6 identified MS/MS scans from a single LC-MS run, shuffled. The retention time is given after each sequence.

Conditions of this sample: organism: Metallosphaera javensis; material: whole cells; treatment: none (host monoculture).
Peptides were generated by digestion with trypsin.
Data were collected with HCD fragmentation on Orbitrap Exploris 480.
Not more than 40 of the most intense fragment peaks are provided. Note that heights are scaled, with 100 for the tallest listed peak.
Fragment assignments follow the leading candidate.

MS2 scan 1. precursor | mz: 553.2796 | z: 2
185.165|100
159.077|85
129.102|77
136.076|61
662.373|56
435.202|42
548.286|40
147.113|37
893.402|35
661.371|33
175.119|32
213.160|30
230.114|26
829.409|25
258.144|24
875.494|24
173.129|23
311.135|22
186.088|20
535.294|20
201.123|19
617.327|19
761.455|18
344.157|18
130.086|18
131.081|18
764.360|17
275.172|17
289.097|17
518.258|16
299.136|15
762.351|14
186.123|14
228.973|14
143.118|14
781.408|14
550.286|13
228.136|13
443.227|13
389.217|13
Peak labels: 147.113 [y(1)], 275.172 [y(2)], 389.217 [y(3)], 518.258 [y(4)], 617.327 [y(5)], 764.360 [y(6)], 893.402 [y(7)], 213.160 [b(2)], 129.102 [y(1)-H2O], 130.086 [y(1)-NH3], 258.144 [y(2)-NH3], 829.409 [y(7)-CH4SO], 185.165 [a(2)]
Proposed sequence: VIEM(+15.99)VENQK
Posterior probability: 99%
Probable co-eluting peptide: TGANVIIC(+57.02)QK/2 at m/z 552.30, with 159.077 [b(2)], 230.114 [b(3)], 344.157 [b(4)], 435.202 [y(3)], 443.227 [b(5)], 548.286 [y(4)], 661.371 [y(5)]
RT (min): 27.4

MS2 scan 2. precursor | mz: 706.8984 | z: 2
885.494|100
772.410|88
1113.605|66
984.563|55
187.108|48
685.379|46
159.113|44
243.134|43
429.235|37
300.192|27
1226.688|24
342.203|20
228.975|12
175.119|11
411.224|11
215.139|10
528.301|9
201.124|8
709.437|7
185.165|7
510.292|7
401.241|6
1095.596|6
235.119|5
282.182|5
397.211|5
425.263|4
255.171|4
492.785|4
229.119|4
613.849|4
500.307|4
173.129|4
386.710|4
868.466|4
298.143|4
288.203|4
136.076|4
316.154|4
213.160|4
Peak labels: 175.119 [y(1)], 288.203 [y(2)], 425.263 [y(3)], 685.379 [y(5)], 772.410 [y(6)], 386.710 [y(6)^2], 885.494 [y(7)], 984.563 [y(8)], 492.785 [y(8)^2], 1113.605 [y(9)], 1226.688 [y(10)], 613.849 [y(10)^2], 187.108 [b(2)], 300.192 [b(3)], 429.235 [b(4)], 528.301 [b(5)], 868.466 [y(7)-NH3], 1095.596 [y(9)-H2O], 282.182 [b(3)-H2O], 411.224 [b(4)-H2O], 510.292 [b(5)-H2O], 159.113 [a(2)], 401.241 [a(4)], 500.307 [a(5)], 173.129 [internal IS-CO], 185.165 [internal VI-CO], 201.124 [internal IS], 213.160 [internal VI], 215.139 [internal IE-CO], 229.119 [internal EV], 243.134 [internal IE], 342.203 [internal VIE], 136.076 [Imm-Y]
Proposed sequence: SVIEVISPYHLR
Posterior probability: 99%
RT (min): 48.9

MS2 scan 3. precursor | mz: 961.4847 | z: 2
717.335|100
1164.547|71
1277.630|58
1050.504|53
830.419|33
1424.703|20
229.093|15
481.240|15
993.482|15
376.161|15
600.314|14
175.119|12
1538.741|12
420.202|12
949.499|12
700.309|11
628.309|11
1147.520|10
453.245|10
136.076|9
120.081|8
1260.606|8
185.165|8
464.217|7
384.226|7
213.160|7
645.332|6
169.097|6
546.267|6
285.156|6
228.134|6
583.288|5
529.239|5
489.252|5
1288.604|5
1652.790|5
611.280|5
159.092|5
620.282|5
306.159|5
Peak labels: 175.119 [y(1)], 306.159 [y(2)], 420.202 [y(3)], 620.282 [y(5)], 717.335 [y(6)], 830.419 [y(7)], 993.482 [y(8)], 1050.504 [y(9)], 1164.547 [y(10)], 1277.630 [y(11)], 1424.703 [y(12)], 1538.741 [y(13)], 1652.790 [y(14)], 384.226 [b(4)], 645.332 [b(6)], 700.309 [y(6)-NH3], 1147.520 [y(10)-NH3], 1260.606 [y(11)-NH3], 481.240 [b(5)-NH3], 628.309 [b(6)-NH3], 169.097 [internal PA], 228.134 [internal IN], 229.093 [internal NN], 285.156 [internal GIN], 376.161 [internal NNF], 120.081 [Imm-F], 136.076 [Imm-Y]
Proposed sequence: VGINNFLNGYLPAENMR
Posterior probability: 99%
RT (min): 70.5

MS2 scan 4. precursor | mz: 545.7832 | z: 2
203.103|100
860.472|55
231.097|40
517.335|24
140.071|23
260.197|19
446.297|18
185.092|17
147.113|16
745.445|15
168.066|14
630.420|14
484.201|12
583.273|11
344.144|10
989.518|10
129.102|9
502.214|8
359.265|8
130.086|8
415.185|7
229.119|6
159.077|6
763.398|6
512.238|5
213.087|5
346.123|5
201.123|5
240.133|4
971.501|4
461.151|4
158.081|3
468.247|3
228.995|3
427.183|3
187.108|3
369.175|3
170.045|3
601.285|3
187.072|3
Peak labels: 147.113 [y(1)], 260.197 [y(2)], 359.265 [y(3)], 446.297 [y(4)], 517.335 [y(5)], 630.420 [y(6)], 745.445 [y(7)], 860.472 [y(8)], 989.518 [y(9)], 231.097 [b(2)], 346.123 [b(3)], 461.151 [b(4)], 129.102 [y(1)-H2O], 130.086 [y(1)-NH3], 971.501 [y(9)-H2O], 213.087 [b(2)-H2O], 203.103 [a(2)], 159.077 [internal AS], 187.108 [internal SV], 201.123 [internal DL-CO], 229.119 [internal DL], 344.144 [internal DDL], 415.185 [internal DDLA]
Proposed sequence: TEDDLASVLK
Posterior probability: 99%
RT (min): 46.3

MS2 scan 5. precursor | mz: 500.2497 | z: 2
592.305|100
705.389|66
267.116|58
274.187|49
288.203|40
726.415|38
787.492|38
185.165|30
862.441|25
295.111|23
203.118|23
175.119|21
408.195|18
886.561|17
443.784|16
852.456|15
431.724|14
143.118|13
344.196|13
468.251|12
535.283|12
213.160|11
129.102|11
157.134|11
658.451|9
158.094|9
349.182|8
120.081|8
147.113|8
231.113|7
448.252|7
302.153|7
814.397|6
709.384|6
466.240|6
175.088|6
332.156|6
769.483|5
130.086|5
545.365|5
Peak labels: 175.119 [y(1)], 349.182 [y(3)], 448.252 [y(4)], 535.283 [y(5)], 592.305 [y(6)], 705.389 [y(7)], 852.456 [y(8)], 295.111 [b(2)], 408.195 [b(3)], 158.094 [y(1)-NH3], 332.156 [y(3)-NH3], 344.196 [y(7)-H2O^2], 231.113 [b(2)-CH4SO], 267.116 [a(2)], 468.251 [prec-CH4SO^2], 120.081 [Imm-F]
Proposed sequence: M(+15.99)FLGSVSSR
Posterior probability: 99%
RT (min): 29.6

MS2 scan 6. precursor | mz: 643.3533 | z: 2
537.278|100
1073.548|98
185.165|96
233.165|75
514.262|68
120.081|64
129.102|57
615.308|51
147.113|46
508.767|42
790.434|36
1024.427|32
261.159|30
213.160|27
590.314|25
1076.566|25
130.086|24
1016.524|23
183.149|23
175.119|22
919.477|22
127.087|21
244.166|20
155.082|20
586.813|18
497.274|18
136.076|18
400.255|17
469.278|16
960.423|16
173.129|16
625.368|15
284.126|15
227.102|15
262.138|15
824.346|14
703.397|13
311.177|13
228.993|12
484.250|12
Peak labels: 147.113 [y(1)], 262.138 [y(2)], 590.314 [y(5)], 703.397 [y(6)], 790.434 [y(7)], 919.477 [y(8)], 1016.524 [y(9)], 508.767 [y(9)^2], 1073.548 [y(10)], 537.278 [y(10)^2], 586.813 [y(11)^2], 213.160 [b(2)], 129.102 [y(1)-H2O], 130.086 [y(1)-NH3], 185.165 [a(2)], 127.087 [internal GP-CO], 155.082 [internal GP], 227.102 [internal PE], 284.126 [internal GPE]
Proposed sequence: LVGPESLAEKDK
Posterior probability: 99%
RT (min): 28.0